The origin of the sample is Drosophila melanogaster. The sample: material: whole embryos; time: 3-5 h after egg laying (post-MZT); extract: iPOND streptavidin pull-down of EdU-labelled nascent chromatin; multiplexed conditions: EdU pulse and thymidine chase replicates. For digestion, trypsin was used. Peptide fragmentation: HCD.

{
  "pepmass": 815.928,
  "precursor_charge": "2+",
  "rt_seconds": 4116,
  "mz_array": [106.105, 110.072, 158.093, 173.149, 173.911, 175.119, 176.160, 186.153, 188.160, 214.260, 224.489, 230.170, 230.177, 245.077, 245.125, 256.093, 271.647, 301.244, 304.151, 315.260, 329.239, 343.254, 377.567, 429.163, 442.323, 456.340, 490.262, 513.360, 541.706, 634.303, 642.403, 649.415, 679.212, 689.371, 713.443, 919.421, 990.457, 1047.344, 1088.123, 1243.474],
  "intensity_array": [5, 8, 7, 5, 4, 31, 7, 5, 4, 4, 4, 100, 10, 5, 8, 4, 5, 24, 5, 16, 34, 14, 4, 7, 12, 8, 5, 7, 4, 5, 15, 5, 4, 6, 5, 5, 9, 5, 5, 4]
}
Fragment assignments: 158.093 is y1-NH3, 175.119 is y1, 230.170 is tag ion, 245.125 is y2-NH3, 315.260 is a1, 343.254 is b1, 429.163 is PSED internal, 456.340 is b2, 490.262 is y4, 642.403 is b4, 713.443 is b5
Assignment: [TMT6plex]-LIADAPSEDEVSR
Chance of being right: 99%
Lower-ranked matches: none found
Molecular formula: C66[13C]4H116N17[15N]O26 | Theoretical neutral mass: 1629.8413 Da | Explained intensity: 51% | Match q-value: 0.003 | Order not fixed by the main ion series: A3-D4, P6-D9, E10-S12